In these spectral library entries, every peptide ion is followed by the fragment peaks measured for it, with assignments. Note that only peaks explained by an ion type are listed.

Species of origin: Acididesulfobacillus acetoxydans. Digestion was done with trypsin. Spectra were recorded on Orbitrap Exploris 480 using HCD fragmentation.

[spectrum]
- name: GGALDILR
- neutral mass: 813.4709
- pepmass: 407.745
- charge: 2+
MZ, Abund %, label
115.0511, 9, b2+
157.1350, 16, internal-AL-CO
175.1204, 13, y1+
185.1303, 7, internal-AL
186.0890, 16, b3+
229.1197, 9, internal-LD
271.1794, 11, y2-NH3+
288.2044, 8, y2+
315.2078, 8, y5++
401.2859, 26, y3+
516.3162, 100, y4+
629.4029, 42, y5+
700.4384, 13, y6+
Estimated probability: 0.99